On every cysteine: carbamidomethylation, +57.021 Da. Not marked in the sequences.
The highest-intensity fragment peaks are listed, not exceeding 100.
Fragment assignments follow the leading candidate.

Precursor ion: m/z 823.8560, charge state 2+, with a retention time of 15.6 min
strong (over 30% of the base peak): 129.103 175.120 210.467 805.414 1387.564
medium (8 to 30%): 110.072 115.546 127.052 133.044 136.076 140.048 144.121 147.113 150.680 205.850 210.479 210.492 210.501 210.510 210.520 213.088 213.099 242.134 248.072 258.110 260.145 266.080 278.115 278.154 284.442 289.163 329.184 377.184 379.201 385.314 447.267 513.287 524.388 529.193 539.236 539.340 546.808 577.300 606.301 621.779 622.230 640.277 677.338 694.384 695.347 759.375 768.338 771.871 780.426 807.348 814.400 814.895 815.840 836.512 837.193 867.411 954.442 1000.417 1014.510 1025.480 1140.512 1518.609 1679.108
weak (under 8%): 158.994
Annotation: y1 (147.113), y2 (278.154), y3 (379.201), y4 (539.236), y5 (640.277), y6 (768.338), y7 (867.411), y8 (954.442), y9 (1025.480), y10 (1140.512), y12 (1387.564), y13 (1518.609), b2 (260.145), b5 (622.230), y1-H2O (129.103), b2-H2O (242.134), internal-VQT (329.184), C(cam) immonium (133.044)
ID: KMSCDASVQTCTMK 99%
Modified residues: only the fixed ones
Backbone bonds with an ion: 12 of 13
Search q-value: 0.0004
Protein match: Keratin-associated protein 10-1-like (LOC116286649, A0A6P8H111)
Position in protein: 359-372
Measured neutral mass: 1645.697 Da
Residues whose order the peaks leave open: S3-C4

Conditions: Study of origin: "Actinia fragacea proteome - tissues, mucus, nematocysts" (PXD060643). Sample origin: Actinia fragacea. Conditions of this sample: extract: SDT buffer protein extract, trypsin digest. Peptides were produced with trypsin as the protease. Recorded with HCD fragmentation (instrument: Q Exactive HF).